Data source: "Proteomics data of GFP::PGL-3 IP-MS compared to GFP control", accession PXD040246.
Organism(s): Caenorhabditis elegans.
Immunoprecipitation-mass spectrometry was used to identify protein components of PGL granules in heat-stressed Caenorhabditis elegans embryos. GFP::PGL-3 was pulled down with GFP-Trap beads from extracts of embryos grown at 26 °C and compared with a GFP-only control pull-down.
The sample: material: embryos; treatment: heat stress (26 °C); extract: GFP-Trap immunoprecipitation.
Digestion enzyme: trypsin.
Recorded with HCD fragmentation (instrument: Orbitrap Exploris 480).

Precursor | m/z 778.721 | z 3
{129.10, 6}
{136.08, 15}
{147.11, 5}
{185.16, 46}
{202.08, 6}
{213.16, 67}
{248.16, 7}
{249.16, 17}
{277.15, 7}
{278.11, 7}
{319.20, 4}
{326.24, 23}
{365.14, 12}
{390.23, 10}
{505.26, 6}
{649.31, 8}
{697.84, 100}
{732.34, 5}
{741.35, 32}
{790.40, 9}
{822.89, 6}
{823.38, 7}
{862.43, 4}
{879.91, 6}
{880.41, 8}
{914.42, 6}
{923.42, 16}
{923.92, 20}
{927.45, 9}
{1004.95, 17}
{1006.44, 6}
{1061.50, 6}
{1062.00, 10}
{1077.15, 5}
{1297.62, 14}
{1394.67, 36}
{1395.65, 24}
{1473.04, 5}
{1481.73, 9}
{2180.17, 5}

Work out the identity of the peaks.
147.11: y1 +K | 248.16: y2 +T | 319.20: y3 +A | 390.23: y4 +A | 505.26: y5 +D | 790.40: y8 +AVD | 927.45: y9 +H | 1297.62: y12 +PC[+57.0215]I | 649.31: y12^2 | 1394.67: y13 +P | 697.84: y13^2 | 1481.73: y14 +S | 741.35: y14^2 | 822.89: y15^2 +Y | 879.91: y16^2 +N | 923.42: y17^2 +S | 1004.95: y18^2 +Y | 1061.50: y19^2 +L | 213.16: b2 +LV | 326.24: b3 +L | 129.10: y1-18 | 732.34: y14-18^2 | 914.42: y17-18^2 | 185.16: a2 | 202.08: int. SN | 249.16: int. LY-28 | 277.15: int. LY | 278.11: int. NY | 365.14: int. YSN | 136.08: immonium Y | 880.41: y16^2+i | 923.92: y17^2+i | 1062.00: y19^2+i

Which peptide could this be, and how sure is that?
LVLYSNYSPPC[+57.0215]IHAVDDAATK [99%]